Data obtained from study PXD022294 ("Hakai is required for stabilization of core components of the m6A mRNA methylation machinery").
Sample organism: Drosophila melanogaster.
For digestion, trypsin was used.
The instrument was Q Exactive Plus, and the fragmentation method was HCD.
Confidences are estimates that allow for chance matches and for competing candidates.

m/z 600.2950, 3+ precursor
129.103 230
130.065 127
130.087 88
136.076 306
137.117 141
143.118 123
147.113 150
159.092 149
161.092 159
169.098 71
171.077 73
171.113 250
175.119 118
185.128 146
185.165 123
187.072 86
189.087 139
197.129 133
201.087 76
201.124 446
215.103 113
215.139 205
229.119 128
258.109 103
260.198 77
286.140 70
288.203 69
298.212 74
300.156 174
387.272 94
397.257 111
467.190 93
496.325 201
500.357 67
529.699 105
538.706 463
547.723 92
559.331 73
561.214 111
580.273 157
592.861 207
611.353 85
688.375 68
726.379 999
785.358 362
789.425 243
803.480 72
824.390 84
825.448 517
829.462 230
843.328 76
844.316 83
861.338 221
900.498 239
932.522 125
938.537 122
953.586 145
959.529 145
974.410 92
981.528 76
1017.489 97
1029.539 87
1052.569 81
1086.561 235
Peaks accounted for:
- 147.113: y1 +K
- 260.198: y2 +L
- 397.257: y3 +H
- 496.325: y4 +V
- 611.353: y5 +D
- 726.379: y6 +N[+0.9840]
- 825.448: y7 +V
- 938.537: y8 +L
- 1052.569: y9 +N
- 189.087: b2 +TS
- 561.214: b5 +EQD
- 861.338: b7 +WN
- 129.103: y1-H2O
- 130.087: y1-NH3
- 171.077: b2-H2O
- 843.328: b7-H2O
- 844.316: b7-NH3
- 161.092: a2
- 467.190: int N[+0.9840]DVH
- 159.092: imm W
Putative IDs:
  TSEQDWNLVN[+0.9840]DVHLK (confidence 0.99)
Formula: C78H119N21O28; Monoisotopic mass: 1797.8533 Da; Intensity explained: 36%; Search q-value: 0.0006; Protein: Peroxisomal multifunctional enzyme type 2 (Mfe2, Q9VXJ0); Protein positions: 114-128; Taxon: Drosophila melanogaster